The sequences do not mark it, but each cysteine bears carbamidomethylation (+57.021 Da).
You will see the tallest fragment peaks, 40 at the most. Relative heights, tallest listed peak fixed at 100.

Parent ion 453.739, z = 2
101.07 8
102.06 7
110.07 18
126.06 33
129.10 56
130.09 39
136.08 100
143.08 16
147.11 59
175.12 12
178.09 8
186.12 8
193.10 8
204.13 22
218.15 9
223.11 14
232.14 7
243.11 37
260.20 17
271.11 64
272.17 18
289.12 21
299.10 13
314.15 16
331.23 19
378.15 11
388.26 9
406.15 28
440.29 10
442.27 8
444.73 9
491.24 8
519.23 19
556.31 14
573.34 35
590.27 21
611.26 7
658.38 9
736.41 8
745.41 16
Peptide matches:
1. (ac)-QYNQALK - 0.90
Modified residues: acetylation on the N-terminus
Molecular formula: C40H63N11O13
Precursor neutral mass: 905.463 Da
Order not shown by the fragments: N3-Q4
Annotated peaks: 101.07 imm(Q) | 129.10 y1-H2O | 130.09 y1-NH3 | 136.08 imm(Y) | 143.08 a1 | 147.11 y1 | 260.20 y2 | 314.15 internal NQA | 331.23 y3 | 442.27 y4-NH3 | 444.73 prec-H2O²⁺ | 556.31 y5-NH3 | 573.34 y5 | 736.41 y6

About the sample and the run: The sample comes from Bombyx mori. Sample details: material: whole animal; time: egg, freshly laid (white); stage: egg. Enzymatic digestion was performed using trypsin. The fragmentation method was HCD, and the measurements were made on Orbitrap Exploris 480.